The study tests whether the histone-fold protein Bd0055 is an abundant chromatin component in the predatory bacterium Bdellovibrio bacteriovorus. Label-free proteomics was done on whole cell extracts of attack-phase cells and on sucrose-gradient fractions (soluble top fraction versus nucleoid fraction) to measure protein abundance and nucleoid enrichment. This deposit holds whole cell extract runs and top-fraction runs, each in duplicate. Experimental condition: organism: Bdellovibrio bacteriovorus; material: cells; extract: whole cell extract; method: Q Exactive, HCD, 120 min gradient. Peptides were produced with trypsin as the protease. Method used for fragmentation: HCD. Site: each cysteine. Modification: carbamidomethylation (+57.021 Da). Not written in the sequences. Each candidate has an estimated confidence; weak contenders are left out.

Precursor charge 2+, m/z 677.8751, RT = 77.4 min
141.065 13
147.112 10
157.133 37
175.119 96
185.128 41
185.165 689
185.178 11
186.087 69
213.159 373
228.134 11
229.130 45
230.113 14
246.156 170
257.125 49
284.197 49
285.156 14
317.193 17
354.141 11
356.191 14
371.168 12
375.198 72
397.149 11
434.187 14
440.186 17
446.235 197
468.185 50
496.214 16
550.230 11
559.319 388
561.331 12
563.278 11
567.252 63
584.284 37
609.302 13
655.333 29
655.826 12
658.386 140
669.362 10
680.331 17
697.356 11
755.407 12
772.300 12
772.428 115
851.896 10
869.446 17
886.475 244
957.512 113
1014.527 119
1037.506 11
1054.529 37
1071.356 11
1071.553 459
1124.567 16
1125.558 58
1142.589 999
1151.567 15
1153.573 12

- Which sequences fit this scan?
  VIAGGANNVLAEAR 99%

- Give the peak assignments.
  157.133 IA-CO internal, 175.119 y1, 185.128 IA internal, 185.165 a2, 186.087 AN internal, 213.159 b2, 229.130 y2-NH3, 246.156 y2, 257.125 AGGA internal, 284.197 b3, 375.198 y3, 446.235 y4, 559.319 y5, 658.386 y6, 669.362 parent-NH3^2, 680.331 b8-NH3, 697.356 b8, 755.407 y7-NH3, 772.428 y7, 869.446 y8-NH3, 886.475 y8, 957.512 y9, 1014.527 y10, 1054.529 y11-NH3, 1071.553 y11, 1125.558 y12-NH3, 1142.589 y12

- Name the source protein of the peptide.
  Leucine dehydrogenase (AZI87_12035, A0A161PS27, Bdellovibrio bacteriovorus), residues 261 to 274 (shared; other genes: 2).

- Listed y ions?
  y1, y2, y3, y4, y5, y6, y7, y8, y9, y10, y11 and y12.

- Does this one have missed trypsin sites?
  The peptide contains none.

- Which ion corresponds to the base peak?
  The peak at m/z 1142.589 is y12: the last 12 residues (AGGANNVLAEAR), charge 1+.